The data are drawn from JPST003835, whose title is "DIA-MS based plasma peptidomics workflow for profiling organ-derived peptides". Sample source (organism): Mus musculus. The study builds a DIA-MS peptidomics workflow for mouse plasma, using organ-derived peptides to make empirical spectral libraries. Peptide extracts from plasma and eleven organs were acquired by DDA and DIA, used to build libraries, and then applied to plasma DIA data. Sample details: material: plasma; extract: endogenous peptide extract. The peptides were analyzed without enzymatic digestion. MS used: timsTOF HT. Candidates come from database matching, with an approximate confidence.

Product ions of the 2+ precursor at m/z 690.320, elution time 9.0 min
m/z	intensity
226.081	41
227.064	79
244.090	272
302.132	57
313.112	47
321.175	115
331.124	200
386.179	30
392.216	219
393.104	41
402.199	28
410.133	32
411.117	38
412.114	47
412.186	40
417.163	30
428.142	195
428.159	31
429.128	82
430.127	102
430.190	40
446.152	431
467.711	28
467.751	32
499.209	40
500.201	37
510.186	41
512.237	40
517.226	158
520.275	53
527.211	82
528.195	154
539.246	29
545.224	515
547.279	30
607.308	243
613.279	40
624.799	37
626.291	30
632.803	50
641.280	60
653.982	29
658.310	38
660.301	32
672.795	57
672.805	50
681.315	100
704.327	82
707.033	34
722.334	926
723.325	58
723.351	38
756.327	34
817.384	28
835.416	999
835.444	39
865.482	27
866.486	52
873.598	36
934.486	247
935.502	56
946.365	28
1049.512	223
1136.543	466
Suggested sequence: DQSDVIDSQASSK, probability 0.99
PTMs: none
Backbone bonds with an ion: 10 of 12
Protein: Osteopontin (Spp1, P10923)
Protein's organism: Mus musculus
Neutral mass: 1378.625 Da
Stretches of unproven order: S11-K13
What each peak is: b2-H2O+ = 226.08, b2-NH3+ = 227.06, b2+ = 244.09, b3-H2O+ = 313.11, y3+ = 321.18, b3+ = 331.12, y4+ = 392.22, b4-H2O+ = 428.14, b4-NH3+ = 429.13, b4+ = 446.15, y9++ = 467.75, a5+ = 517.23, y5+ = 520.28, b5-H2O+ = 527.21, b5-NH3+ = 528.20, b5+ = 545.22, y6+ = 607.31, y12++ = 632.80, b6-NH3+ = 641.28, b6+ = 658.31, p-H2O++ = 681.32, y7-H2O+ = 704.33, y7+ = 722.33, y8+ = 835.42, y9+ = 934.49, y10+ = 1049.51, y11+ = 1136.54